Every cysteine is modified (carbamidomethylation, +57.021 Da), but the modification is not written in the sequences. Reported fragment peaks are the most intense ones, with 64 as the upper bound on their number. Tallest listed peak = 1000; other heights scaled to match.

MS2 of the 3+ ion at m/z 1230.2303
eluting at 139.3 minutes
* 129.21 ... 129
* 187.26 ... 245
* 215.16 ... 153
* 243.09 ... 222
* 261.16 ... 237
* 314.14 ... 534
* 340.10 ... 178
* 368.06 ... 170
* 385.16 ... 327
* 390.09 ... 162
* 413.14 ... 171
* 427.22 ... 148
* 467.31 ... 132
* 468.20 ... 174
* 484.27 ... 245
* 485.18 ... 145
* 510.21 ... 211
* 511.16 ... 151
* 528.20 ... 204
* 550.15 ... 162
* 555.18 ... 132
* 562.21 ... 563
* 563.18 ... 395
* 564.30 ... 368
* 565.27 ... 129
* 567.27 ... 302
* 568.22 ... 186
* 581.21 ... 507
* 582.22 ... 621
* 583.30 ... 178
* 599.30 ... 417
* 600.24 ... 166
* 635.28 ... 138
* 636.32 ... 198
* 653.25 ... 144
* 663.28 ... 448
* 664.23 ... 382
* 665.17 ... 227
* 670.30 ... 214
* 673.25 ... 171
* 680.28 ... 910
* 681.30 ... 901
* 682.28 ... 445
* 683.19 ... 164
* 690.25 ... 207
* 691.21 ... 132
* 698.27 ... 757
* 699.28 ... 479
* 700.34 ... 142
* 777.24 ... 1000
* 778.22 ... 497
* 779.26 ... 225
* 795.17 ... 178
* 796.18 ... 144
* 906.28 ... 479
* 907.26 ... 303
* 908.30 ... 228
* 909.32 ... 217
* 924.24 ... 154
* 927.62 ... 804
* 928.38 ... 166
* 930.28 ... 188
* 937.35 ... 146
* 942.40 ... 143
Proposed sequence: TIANQAVPFSACTMLLDSEVYNM[+15.9949]PLESQGDENK [80%]; alternatively TIANQAVPFSACTM[+15.9949]LLDSEVYNMPLESQGDENK [10%]
The site of the modification is ambiguous.
Precursor neutral mass: 3687.669 Da
Annotation (top candidate): 215.16 [b2] | 243.09 [y2-H2O] | 261.16 [y2] | 390.09 [y3] | 510.21 [b5-H2O or y9(2+)] | 528.20 [b5] | 562.21 [y5] | 581.21 [b6-H2O] | 582.22 [b6-NH3] | 583.30 [b6-NH3+i] | 599.30 [b6] | 600.24 [b6+i] | 670.30 [a7] | 673.25 [y6-NH3] | 680.28 [b7-H2O] | 690.25 [y6] | 698.27 [b7] | 777.24 [y7] | 778.22 [y7+i] | 906.28 [y8] | 907.26 [y8+i] | 942.40 [b9]

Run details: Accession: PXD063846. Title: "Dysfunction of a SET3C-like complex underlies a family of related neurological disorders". Origin (species): Mus musculus. Experimental condition: material: cells; treatment: bait: wild-type EGFP-ANKRD11. The proteins were cleaved with trypsin. The peptide ions were fragmented by HCD. Fragments were measured at unit resolution, so match them within 0.5 m/z.